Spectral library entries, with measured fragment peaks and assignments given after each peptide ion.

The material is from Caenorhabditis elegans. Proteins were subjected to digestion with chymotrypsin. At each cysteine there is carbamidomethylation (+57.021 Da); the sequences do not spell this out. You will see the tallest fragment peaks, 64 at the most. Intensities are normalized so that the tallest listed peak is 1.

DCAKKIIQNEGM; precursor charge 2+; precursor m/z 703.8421
BEGIN PEAKS
129.10  0.66
133.06  0.59
150.06  0.64 <y1+>
159.08  0.25
185.06  0.41
197.16  0.09
199.18  0.11
200.10  0.10
200.14  0.30 <internal AK>
207.08  0.35 <y2+>
216.10  0.31 <internal NE-CO>
225.10  0.11
226.08  0.47 <internal NE-H2O>
234.05  0.10
238.08  0.08
242.15  0.28 <internal IQ>
243.11  0.35 <internal QN>
244.09  0.72 <internal NE>
248.07  0.33 <a2+>
256.09  0.83
257.20  0.14 <internal KK>
259.04  0.21
276.06  1.00 <b2+>
283.10  0.11
300.10  0.09
318.11  0.16 <y3-H2O+>
327.13  0.08
336.12  0.11 <y3+>
338.10  0.11
341.15  0.11
346.11  0.10
347.10  0.42 <b3+>
354.14  0.17 <internal QNE-H2O>
356.19  0.19 <internal IQN>
372.15  0.13 <internal QNE>
395.12  0.13
412.15  0.12
414.15  0.10
432.15  0.09 <y4-H2O+>
450.17  0.12 <y4+>
475.20  0.17 <b4+>
483.37  0.08 <internal KKII>
485.24  0.10 <internal IQNE>
554.40  0.10
555.28  0.08
560.21  0.18 <y5-H2O+>
585.28  0.16 <b5-H2O+>
588.28  0.09
591.25  0.15
603.29  0.53 <b5+>
688.38  0.15 <a6+>
698.37  0.32 <b6-H2O+>
716.38  0.64 <b6+>
801.47  0.16 <a7+>
811.45  0.09 <b7-H2O+>
827.41  0.23
829.46  0.39 <b7+>
846.49  0.10
932.49  0.13 <y8+>
939.51  0.13 <b8-H2O+>
957.52  0.44 <b8+>
1060.58  0.11 <y9+>
1071.56  0.16 <b9+>
1389.66  0.10
END PEAKS
Est. probability: 0.99

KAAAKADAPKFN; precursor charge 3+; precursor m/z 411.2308
BEGIN PEAKS
115.09  0.09
120.08  0.30 <Imm-F>
129.10  1.00
133.06  0.20 <y1+>
143.08  0.10
155.12  0.14
166.09  0.05
169.10  0.04
182.13  0.06 <b2-H2O+>
200.14  0.16 <b2+>
223.00  0.06
226.16  0.59
263.10  0.09 <y2-NH3+>
271.18  0.07 <b3+>
272.94  0.09
280.13  0.13 <y2+>
297.19  0.10 <internal APK>
304.17  0.03
314.22  0.03 <a4+>
318.17  0.03
324.20  0.04 <b4-H2O+>
342.21  0.15 <b4+>
373.22  0.14 <internal PKF>
395.24  0.08
408.22  0.09 <y3+>
413.25  0.11
417.25  0.05
444.26  0.07 <internal APKF>
451.23  0.07
457.24  0.09
470.31  0.04 <b5+>
483.26  0.04
488.25  0.13 <y4-NH3+>
505.28  0.33 <y4+>
505.33  0.09
528.28  0.14
541.28  0.04
545.34  0.11
550.77  0.03
559.29  0.09 <y5-NH3+>
564.31  0.42
576.32  0.09 <y5+>
599.32  0.15
612.31  0.05
630.33  0.06
639.35  0.04 <b7-NH3+>
656.41  0.06
673.44  0.07
675.38  0.06
691.34  0.04 <y6+>
692.41  0.58
709.42  0.05
745.35  0.04 <y7-NH3+>
762.38  0.06 <y7+>
769.41  0.07
803.48  0.06
820.51  0.05
890.47  0.05 <y8+>
1040.54  0.11
1048.53  0.07
1085.59  0.20
1142.55  0.08
1145.58  0.05
1187.61  0.26
END PEAKS
Est. probability: 0.99

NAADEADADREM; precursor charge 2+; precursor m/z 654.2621
BEGIN PEAKS
129.10  0.22
133.06  0.06
141.07  0.08
155.12  0.18
158.09  0.33 <a2+>
169.06  0.04 <b2-NH3+>
171.11  0.03
186.09  0.27 <b2+>
193.13  0.05
198.09  0.04
209.10  0.03
209.17  0.07
222.12  0.03
226.12  0.08
239.11  0.03 <b3-H2O+>
240.10  0.08 <b3-NH3+>
244.09  0.03
244.13  0.09
245.08  0.06
257.13  0.09 <b3+>
268.09  0.03
271.21  0.05
287.17  0.03
297.16  0.02
298.10  0.02 <internal ADE-H2O>
299.21  0.04
315.17  0.08
316.11  0.05 <internal ADE>
325.19  0.03
338.10  0.03
355.13  0.05 <b4-NH3+>
372.15  0.03 <b4+>
386.24  0.04
414.24  0.06
435.20  0.17 <y3+>
466.19  0.09
484.20  0.13
492.21  0.04
509.24  0.06
527.25  0.14
537.23  0.30
547.25  0.05
550.23  0.04 <y4+>
554.34  0.04
555.24  0.46
555.28  0.09
565.26  1.00
581.30  0.06
583.27  0.25
608.31  0.07
609.29  0.16
621.27  0.34 <y5+>
626.31  0.51
665.86  0.03
736.29  0.23 <y6+>
807.33  0.30 <y7+>
918.36  0.07 <y8-H2O+>
936.37  0.24 <y8+>
991.39  0.03
1051.40  0.38 <y9+>
1087.57  0.05
1122.44  0.35 <y10+>
1193.47  0.03 <y11+>
1203.45  0.08
END PEAKS
Est. probability: 0.99

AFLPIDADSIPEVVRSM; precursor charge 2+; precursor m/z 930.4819
BEGIN PEAKS
174.26  0.02
178.29  0.02
183.15  0.35 <internal LP-CO>
191.12  0.20 <a2+>
201.12  0.02 <internal SI>
211.14  0.11 <internal LP>
219.10  0.02
219.11  0.26 <b2+>
227.10  0.07 <internal PE>
256.09  0.02 <internal ADS-H2O>
256.18  0.02 <internal VR>
263.14  0.03
274.10  0.02 <internal ADS>
278.77  0.02
280.16  0.03
310.17  0.02
326.17  0.29 <internal PID>
371.12  0.04
376.16  0.03 <y3-NH3+>
393.19  0.03 <y3+>
397.21  0.12 <internal PIDA>
397.24  0.02
429.25  0.02 <b4+>
439.26  0.02 <internal LPID>
466.23  0.03
468.18  0.02
484.21  0.03
492.26  0.06 <y4+>
512.24  0.13 <internal PIDAD>
515.32  0.03
559.26  0.02
563.25  0.03
564.31  0.03
581.26  0.09
581.34  0.04 <internal PEVVR>
591.33  0.08 <y5+>
599.27  0.07 <internal PIDADS>
601.80  0.02
684.36  0.05
686.38  0.04
694.34  0.04
712.35  0.03
800.40  0.06 <y7-NH3+>
817.42  1.00 <y7+>
915.63  0.02
969.39  0.02
1017.54  0.39 <y9+>
1132.57  0.16 <y10+>
1203.60  0.27 <y11+>
1300.64  0.03
1302.59  0.02
1318.63  0.41 <y12+>
1431.71  0.11 <y13+>
1511.77  0.02
1528.77  0.40 <y14+>
1529.57  0.03
1590.20  0.02
END PEAKS
Est. probability: 0.99